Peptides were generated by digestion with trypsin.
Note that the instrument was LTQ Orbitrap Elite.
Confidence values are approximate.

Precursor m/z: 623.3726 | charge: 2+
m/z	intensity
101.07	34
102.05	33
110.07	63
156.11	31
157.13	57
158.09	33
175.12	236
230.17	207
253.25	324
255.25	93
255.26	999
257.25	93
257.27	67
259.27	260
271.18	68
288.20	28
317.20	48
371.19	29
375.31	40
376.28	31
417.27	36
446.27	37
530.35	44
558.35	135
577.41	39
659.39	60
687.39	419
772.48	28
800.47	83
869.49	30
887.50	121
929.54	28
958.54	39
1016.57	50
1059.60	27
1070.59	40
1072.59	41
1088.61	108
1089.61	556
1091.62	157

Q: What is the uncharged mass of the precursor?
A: Multiplying (m/z − 1.00728) by 2 gives a neutral mass of 1244.731 Da.

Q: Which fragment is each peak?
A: 687.39 (b4); 175.12 (y1); 230.17 (tag ion); 887.50 (b6); 800.47 (b5); 271.18 (y2-NH3); 659.39 (a4); 317.20 (b1); 530.35 (a3); 958.54 (b7); 446.27 (y4); 417.27 (a2); 101.07 (immonium Q); 158.09 (y1-NH3); 102.05 (immonium E); 869.49 (b6-H2O); 371.19 (internal QLE); 288.20 (y2); 929.54 (y8); 772.48 (a5)

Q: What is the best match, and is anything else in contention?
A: (+229.16)-SQLEISAIR
Estimated confidence: very strong, 99%

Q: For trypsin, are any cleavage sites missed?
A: None present.

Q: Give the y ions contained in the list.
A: y1, y2, y4 and y8.